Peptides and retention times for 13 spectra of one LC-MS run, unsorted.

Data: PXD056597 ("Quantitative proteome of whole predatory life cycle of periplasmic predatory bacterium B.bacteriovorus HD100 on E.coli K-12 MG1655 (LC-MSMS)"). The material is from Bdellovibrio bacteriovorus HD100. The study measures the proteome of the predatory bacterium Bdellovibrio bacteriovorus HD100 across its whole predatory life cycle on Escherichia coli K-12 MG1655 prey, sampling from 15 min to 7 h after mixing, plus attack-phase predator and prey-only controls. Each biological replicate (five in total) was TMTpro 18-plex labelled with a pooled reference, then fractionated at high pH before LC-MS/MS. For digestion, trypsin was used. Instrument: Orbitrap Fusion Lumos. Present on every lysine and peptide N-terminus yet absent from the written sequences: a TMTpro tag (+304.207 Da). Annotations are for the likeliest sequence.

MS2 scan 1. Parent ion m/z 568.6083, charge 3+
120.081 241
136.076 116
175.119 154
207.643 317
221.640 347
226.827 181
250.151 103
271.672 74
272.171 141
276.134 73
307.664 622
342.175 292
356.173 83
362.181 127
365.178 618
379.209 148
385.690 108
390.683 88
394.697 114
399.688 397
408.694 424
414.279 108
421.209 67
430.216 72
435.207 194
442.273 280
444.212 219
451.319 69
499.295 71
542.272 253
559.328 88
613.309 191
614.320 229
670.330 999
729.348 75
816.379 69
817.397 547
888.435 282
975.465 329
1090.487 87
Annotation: imm(F) (120.08), imm(Y) (136.08), y1 (175.12), b1 2+ (221.64), b2 2+ (250.15), internal AFG (276.13), b3 2+ (307.66), b4-H2O 2+ (356.17), y3-NH3 (362.18), b4 2+ (365.18), y3 (379.21), b5-H2O 2+ (399.69), b5 2+ (408.69), a1 (414.28), b6-H2O 2+ (435.21), b1 (442.27), b6 2+ (444.21), b2 (499.30), y4 (542.27), y5 (613.31), b3 (614.32), y6 (670.33), b4 (729.35), b5 (816.38), y7 (817.40), y8 (888.44), y9 (975.47), y10 (1090.49)
Best match: HGDDSAFGAYFGR - 99%
RT: 58.5 min

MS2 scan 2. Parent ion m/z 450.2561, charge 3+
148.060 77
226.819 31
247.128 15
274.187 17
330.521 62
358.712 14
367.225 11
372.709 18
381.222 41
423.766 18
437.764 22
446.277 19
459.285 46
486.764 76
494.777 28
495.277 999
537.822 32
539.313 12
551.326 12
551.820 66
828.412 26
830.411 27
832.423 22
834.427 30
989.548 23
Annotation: y1 (148.06), y2 (247.13), b3-NH3 2+ (372.71), b3 2+ (381.22), b4 2+ (437.76), b5-NH3 2+ (486.76), b5 2+ (495.28), b6 2+ (551.82), b5 (989.55)
Best match: RYHLDIVE - 99%
RT: 55.2 min

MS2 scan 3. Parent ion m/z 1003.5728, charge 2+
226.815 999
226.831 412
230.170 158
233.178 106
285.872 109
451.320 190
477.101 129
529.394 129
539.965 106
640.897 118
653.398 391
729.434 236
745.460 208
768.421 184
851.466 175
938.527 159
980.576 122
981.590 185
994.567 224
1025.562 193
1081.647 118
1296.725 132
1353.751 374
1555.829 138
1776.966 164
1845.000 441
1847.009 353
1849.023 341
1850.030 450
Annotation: y1 (451.32), y3 (653.40), y8 2+ (729.43), y4 (768.42), y6 (938.53), b3 (981.59), precursor-H2O 2+ (994.57), y7 (1025.56), b7 (1353.75), b9 (1555.83)
Best match: EDKSGIDMAK - 99%
RT: 52.1 min

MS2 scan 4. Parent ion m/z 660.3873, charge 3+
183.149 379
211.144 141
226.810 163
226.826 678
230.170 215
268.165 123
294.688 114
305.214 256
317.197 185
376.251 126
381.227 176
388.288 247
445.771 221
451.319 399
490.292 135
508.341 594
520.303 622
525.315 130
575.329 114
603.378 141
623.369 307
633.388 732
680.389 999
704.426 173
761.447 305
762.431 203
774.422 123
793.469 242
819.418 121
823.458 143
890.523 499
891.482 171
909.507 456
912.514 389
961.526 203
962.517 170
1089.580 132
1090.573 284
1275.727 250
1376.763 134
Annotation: cleaved tag (305.21), b1 (376.25), y1 (451.32), b2 (490.29), y6 2+ (525.32), b3 (603.38), b4 (704.43), b6-H2O (912.51), y8 (1275.73), y9 (1376.76)
Best match: ANLTPELEAERK - 98%
Likely also present: TNLQEAQPLGNGK [z=3] - y2 (508.34), b2 (520.30), b3 (633.39), b4 (761.45), b6 (961.53), b7 (1089.58)
RT: 56.0 min

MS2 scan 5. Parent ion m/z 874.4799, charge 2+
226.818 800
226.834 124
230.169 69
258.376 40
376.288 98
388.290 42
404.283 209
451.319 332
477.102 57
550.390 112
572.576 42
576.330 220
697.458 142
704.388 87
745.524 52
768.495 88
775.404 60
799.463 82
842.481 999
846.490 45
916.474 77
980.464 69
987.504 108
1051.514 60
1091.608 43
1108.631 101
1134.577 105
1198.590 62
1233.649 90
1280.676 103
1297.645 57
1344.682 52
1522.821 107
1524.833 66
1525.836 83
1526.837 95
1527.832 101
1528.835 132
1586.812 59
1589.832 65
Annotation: a1 (376.29), b1 (404.28), y1 (451.32), y2 (550.39), b3 (576.33), y3 (697.46), b4 (704.39), y4 (768.50), precursor-CH4SO 2+ (842.48), b6-CH4SO (916.47), b6 (980.46), b7-CH4SO (987.50), b7 (1051.51), y7-CH4SO (1108.63), b8-CH4SO (1134.58), b8 (1198.59), b9-CH4SO (1233.65), y9-CH4SO (1280.68), b9 (1297.65), y9 (1344.68)
Best match: VGDQM(+15.99)EAFVK - 99%
RT: 58.2 min

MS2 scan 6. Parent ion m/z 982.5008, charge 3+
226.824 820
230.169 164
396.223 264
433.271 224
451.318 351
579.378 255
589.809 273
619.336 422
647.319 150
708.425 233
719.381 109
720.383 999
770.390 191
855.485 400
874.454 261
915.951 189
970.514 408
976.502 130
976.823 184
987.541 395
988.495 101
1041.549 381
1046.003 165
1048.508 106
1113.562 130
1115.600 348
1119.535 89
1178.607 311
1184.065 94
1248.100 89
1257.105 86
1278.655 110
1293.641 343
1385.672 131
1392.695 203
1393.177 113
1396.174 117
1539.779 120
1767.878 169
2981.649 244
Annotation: internal PGLQ (396.22), b1 (433.27), y1 (451.32), y2 (579.38), y7 2+ (589.81), b3 (619.34), y8 2+ (647.32), y3 (708.43), b4 (720.38), y4 (855.49), b6 (874.45), y12 2+ (915.95), y5 (970.51), precursor-H2O 3+ (976.50), precursor-NH3 3+ (976.82), b7 (987.54), b15 2+ (988.50), y6 (1041.55), b16 2+ (1046.00), y16 2+ (1113.56), b8 (1115.60), b17 2+ (1119.54), y7 (1178.61), b18 2+ (1184.07), b19 2+ (1248.10), y19 2+ (1257.11), b9 (1278.66), y8 (1293.64), b10 (1392.70), b11 (1539.78), b13 (1767.88)
Best match: QGETPGLQYNFIDHADFEQK - 99%
RT: 73.8 min

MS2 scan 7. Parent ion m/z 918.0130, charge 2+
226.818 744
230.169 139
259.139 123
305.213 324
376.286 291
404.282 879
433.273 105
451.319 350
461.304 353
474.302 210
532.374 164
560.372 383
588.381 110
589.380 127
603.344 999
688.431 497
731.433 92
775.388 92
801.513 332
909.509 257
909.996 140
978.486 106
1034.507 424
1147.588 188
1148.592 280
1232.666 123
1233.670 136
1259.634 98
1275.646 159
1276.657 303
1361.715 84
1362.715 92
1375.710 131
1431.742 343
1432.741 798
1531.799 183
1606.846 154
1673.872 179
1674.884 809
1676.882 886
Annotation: y2-NH3 (259.14), cleaved tag (305.21), a1 (376.29), b1 (404.28), b2 (461.30), y4 (474.30), a3 (532.37), b3 (560.37), y5 (603.34), b4 (688.43), y7 (775.39), b5 (801.51), y10 (1034.51), y11 (1147.59), b10 (1232.67), b10 iso1 (1233.67), y12 (1275.65), b11 (1361.72), b11 iso1 (1362.72), y14 (1431.74)
Best match: VGVQIGTTGDEVVTR - 99%
RT: 60.2 min

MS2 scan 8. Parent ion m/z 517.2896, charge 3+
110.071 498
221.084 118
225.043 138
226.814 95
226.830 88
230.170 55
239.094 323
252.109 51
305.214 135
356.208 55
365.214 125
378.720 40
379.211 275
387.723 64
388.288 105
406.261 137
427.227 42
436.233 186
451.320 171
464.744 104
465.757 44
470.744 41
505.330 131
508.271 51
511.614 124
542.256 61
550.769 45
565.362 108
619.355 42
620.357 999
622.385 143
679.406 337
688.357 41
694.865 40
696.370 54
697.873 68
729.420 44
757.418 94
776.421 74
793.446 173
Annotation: imm(H) (110.07), internal HN (252.11), cleaved tag (305.21), b4 2+ (379.21), b1 (406.26), b5-H2O 2+ (427.23), b5 2+ (436.23), y1 (451.32), b6 2+ (464.74), y6 2+ (465.76), b2 (505.33), precursor-NH3 3+ (511.61), y2 (565.36), b3 (620.36), y3 (622.39), y4 (679.41), a4 (729.42), b4 (757.42), y5-NH3 (776.42), y5 (793.45)
Best match: TVDHNGGNK - 99%
RT: 27.6 min

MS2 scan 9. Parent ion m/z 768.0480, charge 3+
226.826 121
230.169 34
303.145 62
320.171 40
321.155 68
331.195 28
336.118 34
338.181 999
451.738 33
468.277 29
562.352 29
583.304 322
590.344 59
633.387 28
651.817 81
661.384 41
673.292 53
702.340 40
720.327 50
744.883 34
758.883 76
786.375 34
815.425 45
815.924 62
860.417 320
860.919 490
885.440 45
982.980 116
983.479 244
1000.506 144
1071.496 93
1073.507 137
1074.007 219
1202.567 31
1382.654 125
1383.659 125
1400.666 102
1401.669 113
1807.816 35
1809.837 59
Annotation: y2-H2O (320.17), y2-NH3 (321.16), internal YGD (336.12), y2 (338.18), b4 2+ (451.74), b1 (468.28), b2 (583.30), b8 2+ (651.82), y5 (673.29), b9 2+ (702.34), b10 2+ (758.88), y6 (786.38), b11 2+ (815.43), b11 2+ iso1 (815.92), y14 2+ (860.42), y14 2+ iso1 (860.92), b4-NH3 (885.44), b14 2+ (982.98), y8-NH3 (983.48), y8 (1000.51), y10 (1202.57), y12-H2O (1382.65), y12-H2O iso1 (1383.66), y12 (1400.67), y12 iso1 (1401.67)
Best match: YDYRPTSDTLIYGDYR - 99%
RT: 63.4 min

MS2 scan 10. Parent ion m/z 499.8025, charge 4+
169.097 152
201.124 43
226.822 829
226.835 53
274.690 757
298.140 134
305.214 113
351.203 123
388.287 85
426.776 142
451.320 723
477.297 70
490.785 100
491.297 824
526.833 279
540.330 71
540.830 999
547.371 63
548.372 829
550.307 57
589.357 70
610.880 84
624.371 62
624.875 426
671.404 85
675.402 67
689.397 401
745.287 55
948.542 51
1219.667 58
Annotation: internal PA (169.10), y2 2+ (274.69), internal PAE (298.14), cleaved tag (305.21), b2 2+ (426.78), y1 (451.32), b3 2+ (491.30), b4 2+ (540.83), y2 (548.37), b5 2+ (589.36), b6 2+ (624.88), b7 2+ (689.40)
Best match: KDEVPAEAPK - 99%
RT: 47.8 min

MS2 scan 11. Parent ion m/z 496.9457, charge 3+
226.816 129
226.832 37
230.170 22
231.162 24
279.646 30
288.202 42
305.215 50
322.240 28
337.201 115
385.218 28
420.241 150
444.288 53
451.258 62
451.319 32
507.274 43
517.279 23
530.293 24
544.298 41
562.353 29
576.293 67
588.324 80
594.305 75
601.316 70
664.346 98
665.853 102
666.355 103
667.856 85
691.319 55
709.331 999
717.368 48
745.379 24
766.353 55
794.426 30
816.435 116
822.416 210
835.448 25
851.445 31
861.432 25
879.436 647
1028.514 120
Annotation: b1 2+ (231.16), y2 (288.20), cleaved tag (305.22), b3 2+ (337.20), y3-NH3 (385.22), b5 2+ (451.26), b6 2+ (544.30), y4 (588.32), b7 2+ (601.32), y5 (717.37), y6 (816.44), y8 (1028.51)
Best match: RPDVEWNLR - 99%
RT: 55.6 min

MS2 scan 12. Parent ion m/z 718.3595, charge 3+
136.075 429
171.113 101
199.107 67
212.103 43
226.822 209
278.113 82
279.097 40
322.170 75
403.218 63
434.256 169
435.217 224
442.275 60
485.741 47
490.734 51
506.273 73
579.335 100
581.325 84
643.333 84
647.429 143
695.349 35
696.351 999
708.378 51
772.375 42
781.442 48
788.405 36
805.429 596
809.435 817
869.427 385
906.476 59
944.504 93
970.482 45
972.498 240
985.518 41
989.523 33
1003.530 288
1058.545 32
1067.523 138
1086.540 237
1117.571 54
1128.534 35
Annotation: imm(Y) (136.08), internal PT-CO (171.11), internal PT (199.11), internal NP (212.10), internal YN (278.11), y5 2+ (322.17), y7-CH4SO 2+ (403.22), b1 (434.26), y7 2+ (435.22), y4-CH4SO (442.28), y8 2+ (485.74), y4 (506.27), y5-CH4SO (579.34), b2 (581.33), y5 (643.33), b3 (696.35), y6-CH4SO (708.38), y6 (772.38), a4 (781.44), y7-CH4SO (805.43), b4 (809.44), y7 (869.43), y8-CH4SO (906.48), a5 (944.50), y8 (970.48), b5 (972.50), y9-CH4SO (1003.53), a6 (1058.55), y9 (1067.52), b6 (1086.54), y10-CH4SO (1117.57)
Best match: EFDLYNPTPEHAM(+15.99)LR - 99%
RT: 64.4 min

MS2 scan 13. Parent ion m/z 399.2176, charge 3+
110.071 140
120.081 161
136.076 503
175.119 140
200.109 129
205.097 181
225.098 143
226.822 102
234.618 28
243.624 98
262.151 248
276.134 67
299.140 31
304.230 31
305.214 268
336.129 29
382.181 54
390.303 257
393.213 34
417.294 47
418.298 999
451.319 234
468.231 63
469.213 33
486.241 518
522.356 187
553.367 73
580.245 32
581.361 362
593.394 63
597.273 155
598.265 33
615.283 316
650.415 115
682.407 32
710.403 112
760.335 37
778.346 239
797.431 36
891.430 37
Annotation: imm(H) (110.07), imm(Y) (136.08), y1 (175.12), y3 2+ (200.11), internal SH (225.10), y4-H2O 2+ (234.62), y4 2+ (243.62), y2 (262.15), y5-H2O 2+ (299.14), cleaved tag (305.21), y3-NH3 (382.18), a1 (390.30), precursor-H2O 3+ (393.21), b1 (418.30), y4-H2O (468.23), y4-NH3 (469.21), y4 (486.24), a2 (553.37), b2 (581.36), y5-H2O (597.27), y5 (615.28), a3 (682.41), b3 (710.40), y6-H2O (760.34), y6 (778.35), b4 (797.43)
Best match: LYESHSR - 99%
RT: 32.5 min